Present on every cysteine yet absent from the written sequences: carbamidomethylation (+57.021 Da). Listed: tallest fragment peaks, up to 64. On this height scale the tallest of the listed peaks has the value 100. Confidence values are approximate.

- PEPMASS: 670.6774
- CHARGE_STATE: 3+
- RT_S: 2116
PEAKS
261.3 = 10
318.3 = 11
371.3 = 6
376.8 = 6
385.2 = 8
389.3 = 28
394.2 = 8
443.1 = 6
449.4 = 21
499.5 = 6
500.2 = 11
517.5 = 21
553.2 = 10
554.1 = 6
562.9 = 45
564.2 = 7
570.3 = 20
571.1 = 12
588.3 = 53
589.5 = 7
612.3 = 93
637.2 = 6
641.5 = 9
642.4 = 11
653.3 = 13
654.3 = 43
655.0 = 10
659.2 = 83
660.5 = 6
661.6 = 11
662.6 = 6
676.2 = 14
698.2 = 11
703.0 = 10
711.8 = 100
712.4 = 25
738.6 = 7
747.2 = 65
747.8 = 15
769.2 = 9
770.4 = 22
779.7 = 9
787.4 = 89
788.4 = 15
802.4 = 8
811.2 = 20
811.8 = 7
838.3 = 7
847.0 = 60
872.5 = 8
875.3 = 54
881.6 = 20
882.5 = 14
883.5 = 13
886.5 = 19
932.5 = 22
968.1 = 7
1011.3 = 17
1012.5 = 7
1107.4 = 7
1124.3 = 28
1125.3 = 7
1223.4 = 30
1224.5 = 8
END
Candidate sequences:
1) TFQNYTQQLVQAAQAGNK (firm, 99%)
PTMs: none
Elemental formula: C87H136N26O29
Precursor mass error: +6.8 ppm
Intensity explained: 79%
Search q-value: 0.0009
Protein: Lipoprotein, FMN-binding protein (lp_1070, F9UMN8)
Position in protein: 157-174
Species: Lactiplantibacillus plantarum
Measured neutral mass: 2009.010 Da
Fragment matches: y2 at 261.3; y3 at 318.3; y4 at 389.3; y8^2 at 394.2; y10^2 or y5-NH3 at 500.2; y5 at 517.5; b9^2 at 562.9; y11^2 at 564.2; y6-H2O at 570.3; y6 at 588.3; b10^2 at 612.3; b5-NH3 at 637.2; y7-NH3 at 642.4; b5 at 654.3; y7 at 659.2; b11^2 at 676.2; b12-H2O^2 at 703.0; b12^2 at 711.8; b13-H2O^2 at 738.6; b13^2 at 747.2; y8-NH3 at 770.4; y8 at 787.4; y8 M+1 at 788.4; b14-H2O^2 at 802.4; b15^2 at 847.0; y16-H2O^2 at 872.5; b16^2 at 875.3; y16^2 at 881.6; y9 at 886.5; b17^2 at 932.5; b8 at 1011.3; b9-NH3 at 1107.4; b9 at 1124.3; b9 M+1 at 1125.3; b10 at 1223.4; b10 M+1 at 1224.5

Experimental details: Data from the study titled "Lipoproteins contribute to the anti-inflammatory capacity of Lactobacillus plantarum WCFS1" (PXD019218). Taxon: Lactiplantibacillus plantarum WCFS1. Lactobacillus plantarum WCFS1 wild type and its lgt (prolipoprotein diacylglyceryl transferase) deletion mutant were compared by proteomics of culture supernatant proteins. The aim was to see how loss of lipoprotein acylation changes the secreted proteins, including release of lipoproteins. Recorded for this sample: strain: WCFS1; material: culture supernatant proteins; medium: chemically defined medium; extract: TCA precipitation, SDS-PAGE gel slices; genotype: lgt deletion mutant; fraction: gel slice 5. Proteins were proteolysed with trypsin. The spectra come from LTQ Orbitrap, and fragmentation was by CID. Fragment tolerance: 0.5 m/z.